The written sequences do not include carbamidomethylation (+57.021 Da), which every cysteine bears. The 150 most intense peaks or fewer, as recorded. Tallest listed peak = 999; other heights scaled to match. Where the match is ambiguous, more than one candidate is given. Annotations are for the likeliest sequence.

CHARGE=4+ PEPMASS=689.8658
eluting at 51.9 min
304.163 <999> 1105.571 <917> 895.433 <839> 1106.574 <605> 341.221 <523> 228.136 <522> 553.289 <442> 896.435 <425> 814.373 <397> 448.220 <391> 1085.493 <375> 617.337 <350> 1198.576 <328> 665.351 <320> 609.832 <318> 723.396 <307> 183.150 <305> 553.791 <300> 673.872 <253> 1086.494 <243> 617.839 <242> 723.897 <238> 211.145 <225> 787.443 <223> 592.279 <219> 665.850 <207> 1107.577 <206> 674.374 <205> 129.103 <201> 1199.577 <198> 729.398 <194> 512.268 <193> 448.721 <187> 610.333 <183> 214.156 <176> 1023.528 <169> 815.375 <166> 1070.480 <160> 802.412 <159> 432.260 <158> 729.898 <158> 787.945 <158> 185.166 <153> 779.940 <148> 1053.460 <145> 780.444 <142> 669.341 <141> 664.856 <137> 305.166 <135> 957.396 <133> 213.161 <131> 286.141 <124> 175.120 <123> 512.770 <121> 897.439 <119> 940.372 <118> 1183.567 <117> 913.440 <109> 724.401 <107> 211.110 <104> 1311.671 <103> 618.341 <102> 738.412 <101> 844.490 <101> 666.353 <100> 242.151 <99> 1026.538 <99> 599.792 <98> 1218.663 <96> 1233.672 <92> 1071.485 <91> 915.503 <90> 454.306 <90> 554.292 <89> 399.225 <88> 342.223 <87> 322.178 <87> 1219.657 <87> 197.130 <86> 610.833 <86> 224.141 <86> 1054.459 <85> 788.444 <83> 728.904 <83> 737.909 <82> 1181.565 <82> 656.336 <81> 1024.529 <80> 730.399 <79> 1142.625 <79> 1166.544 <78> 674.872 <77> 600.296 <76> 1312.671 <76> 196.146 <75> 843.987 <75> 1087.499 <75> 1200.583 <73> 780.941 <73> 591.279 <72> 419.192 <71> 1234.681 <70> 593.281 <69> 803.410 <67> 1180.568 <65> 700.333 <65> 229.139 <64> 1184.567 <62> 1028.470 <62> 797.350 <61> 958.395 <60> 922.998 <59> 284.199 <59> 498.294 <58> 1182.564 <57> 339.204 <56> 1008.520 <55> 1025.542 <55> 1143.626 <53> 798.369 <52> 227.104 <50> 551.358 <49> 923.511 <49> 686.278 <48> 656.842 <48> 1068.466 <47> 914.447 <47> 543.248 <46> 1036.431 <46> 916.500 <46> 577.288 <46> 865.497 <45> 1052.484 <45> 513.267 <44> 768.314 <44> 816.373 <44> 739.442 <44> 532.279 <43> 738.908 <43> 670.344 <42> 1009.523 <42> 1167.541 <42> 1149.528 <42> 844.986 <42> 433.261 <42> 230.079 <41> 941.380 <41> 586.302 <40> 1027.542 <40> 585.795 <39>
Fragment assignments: 175.120 is y1 | 304.163 is y2 | 419.192 is y3 | 532.279 is y4 | 669.341 is y5 | 895.433 is y7 | 448.220 is y7 2+ | 1008.520 is y8 | 1105.571 is y9 | 553.289 is y9 2+ | 1218.663 is y10 | 609.832 is y10 2+ | 723.396 is y12 2+ | 779.940 is y13 2+ | 700.333 is b6 | 814.373 is b7 | 913.440 is b8 | 1028.470 is b9 | 1085.493 is b10 | 543.248 is b10 2+ | 1198.576 is b11 | 599.792 is b11 2+ | 1311.671 is b12 | 656.336 is b12 2+ | 664.856 is y11-H2O 2+ | 665.351 is y11-NH3 2+ | 339.204 is b3-NH3 | 797.350 is b7-NH3 | 1068.466 is b10-NH3 | 1180.568 is b11-H2O | 591.279 is b11-NH3 2+ | 922.998 is b17-NH3 2+ | 183.150 is int LP-CO | 185.166 is int LV-CO | 211.145 is int LP | 213.161 is int LV | 214.156 is int QL-CO | 227.104 is int PE | 228.136 is int LN | 230.079 is int ND | 242.151 is int QL | 284.199 is int GLL | 286.141 is int DGL | 341.221 is int LVQ | 399.225 is int DGLL | 454.306 is int LLVQ | 592.279 is int PEHID | 229.139 is int LN M+1 | 305.166 is y2 M+1 | 342.223 is int LVQ M+1 | 448.721 is y7 2+ M+1 | 553.791 is y9 2+ M+1 | 554.292 is y9 2+ M+2 | 593.281 is int PEHID M+1 | 600.296 is b11 2+ M+1 | 610.333 is y10 2+ M+1 | 610.833 is y10 2+ M+2 | 656.842 is b12 2+ M+1 | 665.850 is y11-NH3 2+ M+1 | 666.353 is y11-NH3 2+ M+2 | 670.344 is y5 M+1 | 723.897 is y12 2+ M+1 | 724.401 is y12 2+ M+2 | 780.444 is y13 2+ M+1 | 780.941 is y13 2+ M+2 | 815.375 is b7 M+1 | 816.373 is b7 M+2 | 896.435 is y7 M+1 | 897.439 is y7 M+2 | 914.447 is b8 M+1 | 1009.523 is y8 M+1 | 1086.494 is b10 M+1 | 1087.499 is b10 M+2 | 1106.574 is y9 M+1 | 1107.577 is y9 M+2 | 1181.565 is b11-H2O M+1 | 1182.564 is b11-H2O M+2 | 1199.577 is b11 M+1 | 1200.583 is b11 M+2 | 1219.657 is y10 M+1 | 1312.671 is b12 M+1
Rank 1: KLNNDDNVDGLLVQLPLPEHIDER - secure
Modifications: none | Chemical formula: C119H194N34O41 | Calculated monoisotopic mass: 2755.4141 Da | Bonds covered: 16 of 23 | Protein's organism: Homo sapiens | Neutral mass: 2755.434 Da | Order taken from the database: K1-D6, V13-Q14, P18-E19

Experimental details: The origin of the sample is Homo sapiens. The fragmentation method was HCD.